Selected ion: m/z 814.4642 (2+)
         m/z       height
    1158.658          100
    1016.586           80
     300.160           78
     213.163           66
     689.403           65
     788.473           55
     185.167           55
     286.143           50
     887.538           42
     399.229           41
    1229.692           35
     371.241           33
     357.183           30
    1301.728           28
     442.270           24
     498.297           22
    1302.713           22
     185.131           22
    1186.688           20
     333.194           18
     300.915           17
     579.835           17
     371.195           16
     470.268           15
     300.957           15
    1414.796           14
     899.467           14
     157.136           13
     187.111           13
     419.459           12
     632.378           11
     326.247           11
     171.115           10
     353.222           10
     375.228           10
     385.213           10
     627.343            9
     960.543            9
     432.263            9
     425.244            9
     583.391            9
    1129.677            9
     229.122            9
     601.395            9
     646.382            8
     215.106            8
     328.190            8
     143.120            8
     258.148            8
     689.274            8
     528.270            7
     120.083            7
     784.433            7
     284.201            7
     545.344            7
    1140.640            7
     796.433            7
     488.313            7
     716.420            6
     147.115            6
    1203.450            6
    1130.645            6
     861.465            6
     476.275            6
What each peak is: none
Best match: no reliable match
Neutral mass: 1626.914 Da

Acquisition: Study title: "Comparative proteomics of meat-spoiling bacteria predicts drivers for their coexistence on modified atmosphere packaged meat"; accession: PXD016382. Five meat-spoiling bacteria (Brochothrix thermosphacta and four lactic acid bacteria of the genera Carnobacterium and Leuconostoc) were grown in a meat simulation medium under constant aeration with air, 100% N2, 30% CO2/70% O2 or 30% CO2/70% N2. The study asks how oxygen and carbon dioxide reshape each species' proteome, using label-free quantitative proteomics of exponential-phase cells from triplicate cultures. Sample details: material: bacterial cells; medium: meat simulation medium; time: exponential growth phase. Peptides were produced with trypsin as the protease. MS/MS on Q Exactive HF-X, fragmentation by HCD.